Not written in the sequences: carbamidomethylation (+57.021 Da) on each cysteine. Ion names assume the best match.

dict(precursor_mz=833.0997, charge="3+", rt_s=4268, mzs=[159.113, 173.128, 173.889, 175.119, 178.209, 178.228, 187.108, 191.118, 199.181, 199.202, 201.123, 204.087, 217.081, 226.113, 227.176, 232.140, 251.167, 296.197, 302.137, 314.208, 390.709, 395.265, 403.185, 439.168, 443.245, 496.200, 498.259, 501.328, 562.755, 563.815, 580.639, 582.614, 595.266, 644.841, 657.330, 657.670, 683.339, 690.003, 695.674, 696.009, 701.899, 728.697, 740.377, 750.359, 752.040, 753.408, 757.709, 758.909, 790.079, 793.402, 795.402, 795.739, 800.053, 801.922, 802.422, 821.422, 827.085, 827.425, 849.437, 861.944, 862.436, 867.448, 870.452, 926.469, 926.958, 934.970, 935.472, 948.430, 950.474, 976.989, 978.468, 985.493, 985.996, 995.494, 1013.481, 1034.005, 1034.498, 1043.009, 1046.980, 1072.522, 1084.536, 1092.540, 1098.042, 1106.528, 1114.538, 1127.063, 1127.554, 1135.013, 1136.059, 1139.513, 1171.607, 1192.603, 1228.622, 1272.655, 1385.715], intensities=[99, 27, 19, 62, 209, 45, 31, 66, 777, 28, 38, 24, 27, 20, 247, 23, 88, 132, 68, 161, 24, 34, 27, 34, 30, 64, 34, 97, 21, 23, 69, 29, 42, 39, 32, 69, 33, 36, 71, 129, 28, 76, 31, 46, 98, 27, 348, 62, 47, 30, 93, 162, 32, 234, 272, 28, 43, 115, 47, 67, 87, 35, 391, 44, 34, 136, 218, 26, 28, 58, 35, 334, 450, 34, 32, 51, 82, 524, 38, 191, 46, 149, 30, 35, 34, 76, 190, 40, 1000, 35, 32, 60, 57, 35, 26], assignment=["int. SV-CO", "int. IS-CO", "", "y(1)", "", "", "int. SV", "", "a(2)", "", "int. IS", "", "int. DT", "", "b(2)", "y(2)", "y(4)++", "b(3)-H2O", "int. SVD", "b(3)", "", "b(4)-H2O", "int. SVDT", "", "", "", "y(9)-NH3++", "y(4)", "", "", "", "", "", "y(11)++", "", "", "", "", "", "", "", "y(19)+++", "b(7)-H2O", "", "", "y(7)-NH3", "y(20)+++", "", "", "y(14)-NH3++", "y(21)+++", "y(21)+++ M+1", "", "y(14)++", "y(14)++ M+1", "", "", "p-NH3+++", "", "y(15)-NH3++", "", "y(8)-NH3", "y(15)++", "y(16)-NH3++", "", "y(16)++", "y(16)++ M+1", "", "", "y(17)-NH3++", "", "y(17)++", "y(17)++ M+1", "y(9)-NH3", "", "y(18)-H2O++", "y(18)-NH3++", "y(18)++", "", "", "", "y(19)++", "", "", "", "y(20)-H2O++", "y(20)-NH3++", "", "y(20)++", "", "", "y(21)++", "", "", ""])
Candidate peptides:
#1 LISVDTEHSNIYLQNGPDRIGR: firm
Modifications: none
Chemical formula: C107H173N33O36
Calculated monoisotopic mass: 2496.2721 Da
Bonds covered: 12 of 21
Order not fixed by the main ion series: S9-I11, Y12-D18, R19-I20

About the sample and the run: The origin of the sample is Macaca mulatta. Conditions of this sample: material: depleted plasma; health: cortical injury of primary motor cortex; time: 14 days after injury (before second infusion). The digesting enzyme was trypsin. Which instrument and fragmentation? Orbitrap Fusion Lumos and HCD.